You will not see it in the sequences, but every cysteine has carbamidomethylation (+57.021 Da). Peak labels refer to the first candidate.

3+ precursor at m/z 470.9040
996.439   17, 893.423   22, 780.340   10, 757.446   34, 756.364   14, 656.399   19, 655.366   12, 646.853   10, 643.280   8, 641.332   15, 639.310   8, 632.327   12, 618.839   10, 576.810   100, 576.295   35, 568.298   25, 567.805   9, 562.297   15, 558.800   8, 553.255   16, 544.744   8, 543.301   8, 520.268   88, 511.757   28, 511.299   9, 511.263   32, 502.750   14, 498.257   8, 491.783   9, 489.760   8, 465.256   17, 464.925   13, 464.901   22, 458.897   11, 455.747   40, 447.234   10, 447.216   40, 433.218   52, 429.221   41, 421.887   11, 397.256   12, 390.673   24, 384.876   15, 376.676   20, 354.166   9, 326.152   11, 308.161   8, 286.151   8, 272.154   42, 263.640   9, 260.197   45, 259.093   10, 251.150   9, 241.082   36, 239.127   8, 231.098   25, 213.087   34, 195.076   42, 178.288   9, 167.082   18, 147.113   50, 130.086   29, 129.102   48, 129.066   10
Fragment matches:
- 576.810: y9^2+
- 520.268: y8^2+
- 147.113: y1
- 129.102: y1-18
- 260.197: y2
- 455.747: y7^2+
- 241.082: b2-18
- 511.263: y8-18^2+
- 130.086: y1-17
- 511.757: y8-17^2+
- 568.298: y9-17^2+
- 231.098: a2
- 464.901: precursor-18^3+
- 996.439: b8-18
- 384.876: y9^3+
- 641.332: y10^2+
- 397.256: y3
- 632.327: y10-18^2+
- 447.234: y7-17^2+
- 259.093: b2
- 251.150: int HL
- 567.805: y9-18^2+
- 511.299: y4
- 354.166: b3-18
- 639.310: b5-18
- 286.151: int ER
Putative peptide: EELERENNHLK - high
Molecular formula: C58H95N19O22 | Precursor mass error: +0.2 ppm | Explained intensity: 51% | Observed mass: 1409.690 Da

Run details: Sample from Escherichia coli. Anti-FLAG pulldown with TEV elution; sulfo-SDA crosslinking (50-1000 µM) with UV stimulation at 365 nm; LysC/trypsin digestion; Superdex peptide SEC fractionation; nanoLC on 50 cm EASY-Spray C18; Orbitrap Fusion Lumos DDA with HCD; xiSEARCH. Recorded for this sample: run type: fraction series; strain: K12; material: affinity pull-down eluate from cell lysate; genotype: SPA-tagged rpoB; treatment: anti-FLAG pull-down, bait RpoB; extract: sulfo-SDA crosslinked tryptic peptides, peptide size exclusion fraction; fraction: SEC fraction 11. Proteolytic enzyme: trypsin. Mass spectrometer used: Orbitrap Fusion Lumos.